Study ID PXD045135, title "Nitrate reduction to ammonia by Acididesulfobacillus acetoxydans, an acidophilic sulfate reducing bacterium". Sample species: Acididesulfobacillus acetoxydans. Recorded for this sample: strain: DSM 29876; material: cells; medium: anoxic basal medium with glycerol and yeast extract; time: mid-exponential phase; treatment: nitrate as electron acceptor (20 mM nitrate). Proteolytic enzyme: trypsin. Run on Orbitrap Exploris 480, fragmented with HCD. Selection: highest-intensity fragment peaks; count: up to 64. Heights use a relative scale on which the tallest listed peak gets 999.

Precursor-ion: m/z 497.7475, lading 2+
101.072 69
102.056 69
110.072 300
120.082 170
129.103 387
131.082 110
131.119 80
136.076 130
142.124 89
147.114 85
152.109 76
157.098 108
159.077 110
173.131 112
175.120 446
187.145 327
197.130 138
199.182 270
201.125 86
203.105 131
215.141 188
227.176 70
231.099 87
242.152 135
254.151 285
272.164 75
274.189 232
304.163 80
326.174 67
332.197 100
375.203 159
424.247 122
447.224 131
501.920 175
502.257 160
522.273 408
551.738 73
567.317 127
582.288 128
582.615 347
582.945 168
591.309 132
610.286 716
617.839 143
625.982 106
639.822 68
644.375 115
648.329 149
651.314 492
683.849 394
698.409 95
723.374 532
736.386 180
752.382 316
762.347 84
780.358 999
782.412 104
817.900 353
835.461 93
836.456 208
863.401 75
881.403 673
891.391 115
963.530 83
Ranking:
- LTEEFAER, 99%
Calculated mass: 993.4767 Da; Matched intensity: 34%; Bond coverage: 7 of 7; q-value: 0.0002; Protein match: Putative pre-16S rRNA nuclease (DEACI_1496, A0A8S0WNZ8); Protein positions: 74-81; Protein's organism: Acididesulfobacillus acetoxydans; Stretches of unproven order: none
Peak annotations: imm E (102.056), imm F (120.082), y1 (175.120), a2 (187.145), b2-H2O (197.130), b2 (215.141), y2 (304.163), b3-H2O (326.174), y3 (375.203), y4 (522.273), y5 (651.314), y6-H2O (762.347), y6 (780.358), y7-H2O (863.401), y7 (881.403)